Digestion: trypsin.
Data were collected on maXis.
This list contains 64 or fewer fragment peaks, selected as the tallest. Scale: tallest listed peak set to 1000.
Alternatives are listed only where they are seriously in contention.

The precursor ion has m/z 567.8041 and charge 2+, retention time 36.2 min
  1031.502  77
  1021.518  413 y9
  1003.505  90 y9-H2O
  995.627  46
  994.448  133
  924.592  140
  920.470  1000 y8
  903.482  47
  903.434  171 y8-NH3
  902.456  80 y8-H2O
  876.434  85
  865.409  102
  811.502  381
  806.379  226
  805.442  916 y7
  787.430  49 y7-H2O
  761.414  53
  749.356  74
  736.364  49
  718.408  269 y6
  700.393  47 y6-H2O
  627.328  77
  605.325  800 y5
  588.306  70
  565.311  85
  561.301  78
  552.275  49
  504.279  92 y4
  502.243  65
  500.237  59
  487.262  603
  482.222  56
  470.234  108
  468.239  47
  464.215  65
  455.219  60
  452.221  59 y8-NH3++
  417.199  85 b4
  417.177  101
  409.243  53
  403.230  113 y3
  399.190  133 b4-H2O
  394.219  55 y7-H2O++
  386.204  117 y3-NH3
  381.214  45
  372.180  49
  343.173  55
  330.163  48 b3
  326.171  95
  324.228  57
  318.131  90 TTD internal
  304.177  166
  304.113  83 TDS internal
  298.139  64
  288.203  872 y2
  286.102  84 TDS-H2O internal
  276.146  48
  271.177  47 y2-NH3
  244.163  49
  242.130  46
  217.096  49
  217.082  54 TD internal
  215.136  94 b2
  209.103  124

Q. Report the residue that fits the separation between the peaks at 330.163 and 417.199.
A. The separation is 87.036, consistent with serine (S) at residue mass 87.032.

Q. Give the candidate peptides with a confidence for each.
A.
  LTDSLTTDLR, near certain

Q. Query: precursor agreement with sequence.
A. m/z (calc) = 567.8037; error = +0.7 ppm.

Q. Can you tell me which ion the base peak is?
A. You are looking at y8 at m/z 920.470, which corresponds to the last 8 residues (DSLTTDLR), charge 1+.

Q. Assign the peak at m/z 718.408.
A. m/z 718.408 is y6: the last 6 residues (LTTDLR), charge 1+.